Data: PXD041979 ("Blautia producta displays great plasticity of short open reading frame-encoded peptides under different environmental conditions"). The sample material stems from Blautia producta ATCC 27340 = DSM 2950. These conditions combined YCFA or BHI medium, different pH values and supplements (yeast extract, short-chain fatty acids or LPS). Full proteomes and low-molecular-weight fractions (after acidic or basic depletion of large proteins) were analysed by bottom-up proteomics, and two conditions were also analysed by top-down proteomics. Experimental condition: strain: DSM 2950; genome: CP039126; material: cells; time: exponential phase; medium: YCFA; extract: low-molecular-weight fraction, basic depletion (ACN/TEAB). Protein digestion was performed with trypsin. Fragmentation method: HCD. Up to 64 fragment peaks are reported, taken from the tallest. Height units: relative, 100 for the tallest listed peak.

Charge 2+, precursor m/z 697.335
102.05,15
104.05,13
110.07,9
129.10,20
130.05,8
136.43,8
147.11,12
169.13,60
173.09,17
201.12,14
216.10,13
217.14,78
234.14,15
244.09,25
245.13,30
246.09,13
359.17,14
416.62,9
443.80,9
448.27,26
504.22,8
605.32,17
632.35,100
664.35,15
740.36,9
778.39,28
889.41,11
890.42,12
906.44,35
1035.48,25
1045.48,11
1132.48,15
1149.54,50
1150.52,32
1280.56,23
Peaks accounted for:
ion	m/z
y1	147.11
y2	234.14
y4	448.27
y6	664.35
y7	778.39
y8	906.44
y9	1035.48
y10	1149.54
y11	1280.56
b2	245.13
b3	359.17
y1-H2O	129.10
y8-NH3	889.41
a2	217.14
int(LS)	201.12
int(NT)	216.10
int(NE)	244.09
int(MN)	246.09
imm E	102.05
imm M	104.05
y8-NH3 isotope	890.42
Peptide: IMNEQNTDTLSK
Chance of being right: 99%
Mods: none
Molecular formula: C56H96N16O23S
Bonds covered: 9 of 11
Protein match: Rpn family recombination-promoting nuclease/putative transposase (GXM18_25855, A0ABX6JEG8)
Protein's organism: Blautia producta
Observed mass: 1392.655 Da
Order taken from the database: T7-D8, T9-L10